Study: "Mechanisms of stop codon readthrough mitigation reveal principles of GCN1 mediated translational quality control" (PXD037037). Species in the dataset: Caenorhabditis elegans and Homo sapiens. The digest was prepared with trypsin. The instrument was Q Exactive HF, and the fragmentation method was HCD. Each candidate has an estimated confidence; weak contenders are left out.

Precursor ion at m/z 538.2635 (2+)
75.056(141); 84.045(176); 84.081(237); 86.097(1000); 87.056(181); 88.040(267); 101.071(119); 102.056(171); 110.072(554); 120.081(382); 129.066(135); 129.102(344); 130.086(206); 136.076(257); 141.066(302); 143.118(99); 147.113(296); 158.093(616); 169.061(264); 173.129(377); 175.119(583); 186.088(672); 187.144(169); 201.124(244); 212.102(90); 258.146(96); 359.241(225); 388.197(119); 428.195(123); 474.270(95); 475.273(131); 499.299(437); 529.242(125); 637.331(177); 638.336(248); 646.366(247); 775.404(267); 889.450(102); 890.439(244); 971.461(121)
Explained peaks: y1 175.119 | y4 499.299 | y5 646.366 | y6 775.404 | y7 890.439 | b2 186.088 | b2-NH3 169.061 | a1 87.056 | a2 158.093 | int(PN) 212.102 | immonium E-H2O 84.045 | immonium L/I 86.097 | immonium D 88.040 | immonium E 102.056 | immonium F 120.081
Leading candidate: NADEFPNLR
Match probability: 0.99
Modifications: none
Formula: C46H70N14O16
Precursor error: +2.8 ppm
Explained intensity: 53%
Bond coverage: 5 of 8
Residues the ladder does not order: N1-A2, P6-L8